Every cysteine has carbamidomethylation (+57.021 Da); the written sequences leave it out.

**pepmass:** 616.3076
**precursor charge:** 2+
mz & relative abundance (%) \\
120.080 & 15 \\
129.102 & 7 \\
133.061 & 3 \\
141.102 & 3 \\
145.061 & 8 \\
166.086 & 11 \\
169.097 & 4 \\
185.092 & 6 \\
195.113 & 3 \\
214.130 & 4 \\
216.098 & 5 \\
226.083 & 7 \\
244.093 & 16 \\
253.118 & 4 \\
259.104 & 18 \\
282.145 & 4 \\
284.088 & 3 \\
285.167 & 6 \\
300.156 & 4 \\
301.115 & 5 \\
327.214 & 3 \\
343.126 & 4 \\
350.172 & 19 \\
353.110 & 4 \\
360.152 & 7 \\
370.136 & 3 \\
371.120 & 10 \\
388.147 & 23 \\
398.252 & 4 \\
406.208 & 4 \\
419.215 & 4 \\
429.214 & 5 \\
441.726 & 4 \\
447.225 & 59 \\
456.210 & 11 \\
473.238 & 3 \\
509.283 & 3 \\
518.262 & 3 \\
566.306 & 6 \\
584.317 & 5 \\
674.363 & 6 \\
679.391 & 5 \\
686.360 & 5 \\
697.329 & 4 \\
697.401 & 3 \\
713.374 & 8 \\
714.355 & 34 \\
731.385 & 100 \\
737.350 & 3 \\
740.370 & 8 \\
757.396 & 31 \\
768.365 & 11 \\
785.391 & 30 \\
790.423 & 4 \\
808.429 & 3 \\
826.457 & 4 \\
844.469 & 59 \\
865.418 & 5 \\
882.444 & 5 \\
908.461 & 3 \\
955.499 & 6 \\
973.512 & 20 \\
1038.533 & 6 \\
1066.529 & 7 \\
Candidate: SGNEIGRAPPSF
Certainty: 99%
Mods: none
Theoretical neutral mass: 1230.5993 Da
Precursor mass error: +1.1 ppm
Cleavages seen: 10 of 11
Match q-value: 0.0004
From protein: F-ATPase gamma subunit (CELE_Y69A2AR.18, Q95XJ0)
Residues: 154-165
Measured neutral mass: 1230.601 Da
Ions assigned:
- 731.385: y7
- 447.225: y4
- 844.469: y8
- 714.355: b7
- 757.396: a8
- 785.391: b8
- 388.147: b4
- 973.512: y9
- 350.172: y3
- 259.104: b3
- 244.093: internal-NE
- 120.080: immonium F
- 166.086: y1
- 768.365: b8-NH3
- 371.120: b4-NH3
- 713.374: y7-H2O
- 145.061: b2
- 226.083: internal-NE-H2O
- 360.152: a4
- 1066.529: b11
- 674.363: y6
- 185.092: internal-PS
- 1038.533: a11
- 955.499: y9-H2O
- 285.167: internal-GRA
- 301.115: internal-GNE
- 216.098: internal-NE-CO
- 865.418: b9-NH3
- 686.360: a7
- 429.214: y4-H2O
- 882.444: b9
- 282.145: internal-PPS
- 697.329: b7-NH3
- 253.118: y2
- 826.457: y8-H2O
- 300.156: internal-EIG
- 398.252: internal-IGRA
- 169.097: internal-AP
- 441.726: b9 2+
- 214.130: internal-GR
- 327.214: internal-IGR
- 370.136: b4-H2O
- 195.113: internal-PP
- 518.262: y5
- 141.102: internal-AP-CO

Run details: The biological material was derived from Caenorhabditis elegans. The sample: strain: syp-4::ha(ie29); gfp::cosa-1(meIs8); genotype: HA-tagged SYP-4, GFP-tagged COSA-1; material: meiotic nuclei from germline; time: young adult (48 hours after L1); medium: peptone-enriched nematode growth medium with E. coli OP50; treatment: bait: anti-HA antibody (SYP-4::HA); extract: anti-HA immunoprecipitation, in-gel digestion. Proteins were proteolysed with chymotrypsin.